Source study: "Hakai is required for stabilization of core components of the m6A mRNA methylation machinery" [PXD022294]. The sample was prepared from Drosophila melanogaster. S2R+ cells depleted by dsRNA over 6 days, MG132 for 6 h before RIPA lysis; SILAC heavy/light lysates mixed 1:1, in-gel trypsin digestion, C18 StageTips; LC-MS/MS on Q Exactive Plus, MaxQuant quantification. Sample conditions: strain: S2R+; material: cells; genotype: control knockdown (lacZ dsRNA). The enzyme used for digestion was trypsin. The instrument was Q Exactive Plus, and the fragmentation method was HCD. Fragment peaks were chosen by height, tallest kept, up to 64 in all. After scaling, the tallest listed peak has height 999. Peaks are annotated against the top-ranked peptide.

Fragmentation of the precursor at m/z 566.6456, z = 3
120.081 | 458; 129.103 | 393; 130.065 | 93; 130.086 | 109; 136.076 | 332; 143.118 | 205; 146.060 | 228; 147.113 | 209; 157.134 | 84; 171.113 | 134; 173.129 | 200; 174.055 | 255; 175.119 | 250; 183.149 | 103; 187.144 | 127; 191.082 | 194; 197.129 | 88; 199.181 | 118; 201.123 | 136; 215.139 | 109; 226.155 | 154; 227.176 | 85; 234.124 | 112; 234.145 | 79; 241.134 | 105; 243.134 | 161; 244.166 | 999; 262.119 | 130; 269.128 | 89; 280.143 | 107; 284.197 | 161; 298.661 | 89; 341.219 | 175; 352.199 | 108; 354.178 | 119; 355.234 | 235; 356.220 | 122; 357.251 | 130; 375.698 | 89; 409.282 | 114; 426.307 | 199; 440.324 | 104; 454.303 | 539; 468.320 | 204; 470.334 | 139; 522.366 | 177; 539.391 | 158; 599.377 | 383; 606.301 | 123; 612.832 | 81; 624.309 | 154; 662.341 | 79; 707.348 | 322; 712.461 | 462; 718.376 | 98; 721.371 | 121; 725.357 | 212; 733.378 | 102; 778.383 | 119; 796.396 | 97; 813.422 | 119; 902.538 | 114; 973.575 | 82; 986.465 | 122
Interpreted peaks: y1 +K at 147.113 | y2 +P at 244.166 | y3 +L at 357.251 | y4 +L at 470.334 | y5 +E at 599.377 | y6 +L at 712.461 | y7 +W[Trp->Kynurenin] at 902.538 | y8 +A at 973.575 | b2 +TL at 215.139 | b3 +H at 352.199 | b6 +NSA at 624.309 | b7 +T at 725.357 | b8 +A at 796.396 | b9 +W[Trp->Kynurenin] at 986.465 | y1-H2O at 129.103 | y1-NH3 at 130.086 | y2-H2O at 226.155 | b2-H2O at 197.129 | b6-H2O at 606.301 | b7-H2O at 707.348 | b7-H2O^2 at 354.178 | b8-H2O at 778.383 | b12-H2O^2 at 662.341 | a2 at 187.144 | LEL internal at 356.220
Best hit: TLHNSATAW[Trp->Kynurenin]LELLPK, probability 90%
Formula: C77H124N20O23
Precursor mass error: +0.1 ppm
Explained intensity: 44%
Cleavages seen: 11 of 14
Species: Drosophila melanogaster
Observed mass: 1696.915 Da